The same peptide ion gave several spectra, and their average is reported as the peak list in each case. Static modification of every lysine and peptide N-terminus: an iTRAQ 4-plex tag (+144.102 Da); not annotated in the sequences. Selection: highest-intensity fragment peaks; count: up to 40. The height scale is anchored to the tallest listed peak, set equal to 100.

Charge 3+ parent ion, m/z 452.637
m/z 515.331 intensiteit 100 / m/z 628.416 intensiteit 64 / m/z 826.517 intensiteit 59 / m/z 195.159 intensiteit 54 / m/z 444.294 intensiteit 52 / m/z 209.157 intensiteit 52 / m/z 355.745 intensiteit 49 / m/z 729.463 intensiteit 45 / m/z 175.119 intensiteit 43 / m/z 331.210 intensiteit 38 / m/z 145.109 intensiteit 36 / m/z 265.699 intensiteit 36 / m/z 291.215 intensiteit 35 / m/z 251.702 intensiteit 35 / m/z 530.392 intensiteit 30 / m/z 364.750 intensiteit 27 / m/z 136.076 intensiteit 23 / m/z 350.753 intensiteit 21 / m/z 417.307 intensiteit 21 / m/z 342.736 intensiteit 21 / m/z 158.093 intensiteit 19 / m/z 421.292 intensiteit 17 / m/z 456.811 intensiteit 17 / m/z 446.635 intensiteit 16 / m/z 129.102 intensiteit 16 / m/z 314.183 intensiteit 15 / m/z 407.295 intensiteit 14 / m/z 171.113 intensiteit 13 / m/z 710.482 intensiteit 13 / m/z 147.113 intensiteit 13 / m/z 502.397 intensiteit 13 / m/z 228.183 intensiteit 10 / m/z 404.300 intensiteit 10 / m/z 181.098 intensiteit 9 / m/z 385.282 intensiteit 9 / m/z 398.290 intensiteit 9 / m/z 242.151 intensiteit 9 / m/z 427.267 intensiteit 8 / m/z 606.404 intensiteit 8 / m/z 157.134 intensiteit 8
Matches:
- KIPTLAIGVR - 99%
Formula: C57[13C]6H114N16[15N]2O14
Theoretical neutral mass: 1354.8904 Da
Share of listed intensity explained: 73%
Stretches of unproven order: G8-V9
Annotated peaks: 145.109 cleaved tag; 158.093 y1-NH3; 171.113 int IG; 175.119 y1; 209.157 b1²⁺; 242.151 int AIG; 265.699 b2²⁺; 314.183 y3-NH3; 331.210 y3; 355.745 b4-H2O²⁺; 364.750 b4²⁺; 417.307 b1; 421.292 b5²⁺; 427.267 y4-NH3; 444.294 y4; 446.635 precursor-H2O³⁺; 456.811 b6²⁺; 502.397 a2; 515.331 y5; 530.392 b2; 628.416 y6; 710.482 b4-H2O; 729.463 y7; 826.517 y8

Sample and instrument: Sample species: Plasmodium falciparum. The peptide ions were fragmented by HCD.